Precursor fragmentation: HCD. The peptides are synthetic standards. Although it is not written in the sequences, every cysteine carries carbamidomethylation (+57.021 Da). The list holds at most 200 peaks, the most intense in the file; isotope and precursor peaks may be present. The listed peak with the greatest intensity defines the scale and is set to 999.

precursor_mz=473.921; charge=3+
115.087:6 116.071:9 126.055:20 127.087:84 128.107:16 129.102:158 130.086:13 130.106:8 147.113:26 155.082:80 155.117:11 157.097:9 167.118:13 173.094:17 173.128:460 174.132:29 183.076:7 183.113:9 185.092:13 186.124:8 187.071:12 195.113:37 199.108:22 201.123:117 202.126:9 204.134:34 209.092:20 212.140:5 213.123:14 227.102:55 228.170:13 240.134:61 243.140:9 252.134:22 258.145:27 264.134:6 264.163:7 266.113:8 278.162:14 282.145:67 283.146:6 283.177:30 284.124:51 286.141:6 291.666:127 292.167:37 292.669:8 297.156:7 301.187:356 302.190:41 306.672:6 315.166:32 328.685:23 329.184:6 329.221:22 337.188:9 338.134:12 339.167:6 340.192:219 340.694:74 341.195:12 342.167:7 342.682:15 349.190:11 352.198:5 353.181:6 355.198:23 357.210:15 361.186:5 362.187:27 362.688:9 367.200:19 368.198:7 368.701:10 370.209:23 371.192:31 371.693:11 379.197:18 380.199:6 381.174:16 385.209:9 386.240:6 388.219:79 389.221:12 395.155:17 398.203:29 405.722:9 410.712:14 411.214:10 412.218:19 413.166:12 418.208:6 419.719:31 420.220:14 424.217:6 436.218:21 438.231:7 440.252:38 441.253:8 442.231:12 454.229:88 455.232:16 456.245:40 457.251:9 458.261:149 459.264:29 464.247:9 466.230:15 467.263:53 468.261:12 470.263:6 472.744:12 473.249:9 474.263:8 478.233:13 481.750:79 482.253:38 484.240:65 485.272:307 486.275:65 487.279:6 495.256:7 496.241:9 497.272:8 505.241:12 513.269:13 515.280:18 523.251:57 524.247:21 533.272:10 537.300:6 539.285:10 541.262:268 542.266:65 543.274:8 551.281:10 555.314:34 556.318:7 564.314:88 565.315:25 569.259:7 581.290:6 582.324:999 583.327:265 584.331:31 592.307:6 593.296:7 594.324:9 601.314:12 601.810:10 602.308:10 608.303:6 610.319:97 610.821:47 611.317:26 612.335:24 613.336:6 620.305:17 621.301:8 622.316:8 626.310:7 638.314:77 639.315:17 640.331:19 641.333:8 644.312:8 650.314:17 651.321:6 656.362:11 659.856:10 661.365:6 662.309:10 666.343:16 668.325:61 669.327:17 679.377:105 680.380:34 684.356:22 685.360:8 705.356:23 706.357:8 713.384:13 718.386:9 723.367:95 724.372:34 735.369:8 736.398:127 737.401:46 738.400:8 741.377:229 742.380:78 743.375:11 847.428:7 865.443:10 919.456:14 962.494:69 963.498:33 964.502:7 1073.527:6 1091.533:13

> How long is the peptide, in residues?
Residues: 14.

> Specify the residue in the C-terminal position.
It is lysine (K).

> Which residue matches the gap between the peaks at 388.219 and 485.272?
Gap 97.053: proline (P), residue mass 97.053.

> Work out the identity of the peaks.
127.087 is internal GP-CO | 129.102 is y1-H2O | 130.086 is y1-NH3 | 130.106 is y1-H2O M+1 | 147.113 is y1 | 155.082 is internal GP | 157.097 is internal PS-CO | 167.118 is internal PP-CO | 173.128 is a2 | 174.132 is a2 M+1 | 183.113 is b2-H2O | 185.092 is internal PS | 186.124 is y2-H2O | 187.071 is internal EG | 195.113 is internal PP | 199.108 is internal EP-CO | 201.123 is b2 | 202.126 is b2 M+1 | 204.134 is y2 | 209.092 is internal EP-H2O | 227.102 is internal EP | 228.170 is internal VK | 240.134 is internal KE-H2O | 243.140 is y5++ | 252.134 is internal GPP | 258.145 is internal KE | 264.134 is internal PPS-H2O | 266.113 is internal PEG-H2O | 278.162 is b5++ | 282.145 is internal PPS | 283.146 is internal PPS M+1 | 283.177 is y3-H2O | 284.124 is internal PEG | 291.666 is y6++ | 292.167 is internal PPP | 301.187 is y3 | 302.190 is y3 M+1 | 329.221 is b3 | 337.188 is internal KEP-H2O | 339.167 is internal PSPG | 340.192 is y7++ | 340.694 is y7++ M+1 | 341.195 is y7++ M+2 | 342.682 is b6++ | 355.198 is internal KEP | 357.210 is internal VKE | 362.187 is b7-H2O++ | 362.688 is b7-H2O++ M+1 | 368.701 is y8++ | 370.209 is y4-H2O | 371.192 is b7++ | 371.693 is b7++ M+1 | 379.197 is internal PPPS | 380.199 is internal PPPS M+1 | 381.174 is internal PEGP | 388.219 is y4 | 389.221 is y4 M+1 | 410.712 is b8-H2O++ | 411.214 is b8-H2O++ M+1 | 413.166 is internal EPEG | 419.719 is b8++ | 420.220 is b8++ M+1 | 424.217 is y9-H2O++ | 436.218 is internal PPSPG | 440.252 is b4-H2O | 441.253 is b4-H2O M+1 | 458.261 is b4 | 459.264 is b4 M+1 | 467.263 is y5-H2O | 481.750 is y10++ | 482.253 is y10++ M+1 | 484.240 is internal KEPE | 485.272 is y5 | 486.275 is y5 M+1 | 487.279 is y5 M+2 | 533.272 is internal PPPSPG | 537.300 is b5-H2O | 551.281 is b11-H2O++ | 555.314 is b5 | 556.318 is b5 M+1 | 564.314 is y6-H2O | 565.315 is y6-H2O M+1 | 582.324 is y6 | 583.327 is y6 M+1 | 584.331 is y6 M+2 | 601.314 is y12-H2O++ | 601.810 is y12-H2O++ M+1 | 602.308 is y12-H2O++ M+2 | 610.319 is y12++ | 610.821 is y12++ M+1 | 656.362 is a6 | 659.856 is y13++ | 661.365 is y7-H2O | 666.343 is b6-H2O | 679.377 is y7 | 680.380 is y7 M+1 | 684.356 is b6 | 685.360 is b6 M+1 | 713.384 is a7 | 718.386 is y8-H2O | 723.367 is b7-H2O | 724.372 is b7-H2O M+1 | 736.398 is y8 | 737.401 is y8 M+1 | 738.400 is y8 M+2 | 741.377 is b7 | 742.380 is b7 M+1 | 847.428 is y9-H2O | 865.443 is y9 | 962.494 is y10 | 963.498 is y10 M+1 | 964.502 is y10 M+2 | 1073.527 is y11-H2O | 1091.533 is y11

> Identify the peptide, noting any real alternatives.
TVKEPEGPPPSPGK
Conf.: 0.99

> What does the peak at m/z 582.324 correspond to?
m/z 582.324: y6, the last 6 residues (PPSPGK), charge 1+.

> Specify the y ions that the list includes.
y1, y2, y3, y4, y5, y6, y7, y8, y9, y10, y11, y12 and y13.

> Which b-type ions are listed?
b2, b3, b4, b5, b6, b7 and b8.